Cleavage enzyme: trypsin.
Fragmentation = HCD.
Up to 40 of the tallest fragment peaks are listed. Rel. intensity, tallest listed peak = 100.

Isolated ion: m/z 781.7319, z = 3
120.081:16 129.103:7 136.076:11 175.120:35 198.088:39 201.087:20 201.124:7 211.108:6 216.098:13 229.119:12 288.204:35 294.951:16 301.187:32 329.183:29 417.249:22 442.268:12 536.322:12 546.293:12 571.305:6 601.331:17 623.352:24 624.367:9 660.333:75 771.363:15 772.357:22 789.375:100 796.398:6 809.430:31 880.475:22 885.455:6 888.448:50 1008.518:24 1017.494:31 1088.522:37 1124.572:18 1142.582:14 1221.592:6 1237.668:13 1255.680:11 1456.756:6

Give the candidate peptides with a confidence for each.
GSAIIELFHSSIAEVENEELR (prob. 99%)

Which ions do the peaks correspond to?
{"120.08": "imm. F", "175.12": "y1", "198.09": "b3-H2O", "201.09": "AE internal", "201.12": "SI internal", "211.11": "EV-H2O internal", "216.10": "b3", "229.12": "EV internal", "288.20": "y2", "301.19": "a4", "329.18": "b4", "417.25": "y3", "442.27": "b5", "546.29": "y4", "571.31": "b6", "660.33": "y5", "771.36": "y6-H2O", "772.36": "y6-NH3", "789.38": "y6", "888.45": "y7", "1017.49": "y8", "1088.52": "y9", "1124.57": "b11-H2O", "1142.58": "b11", "1237.67": "b12-H2O", "1255.68": "b12"}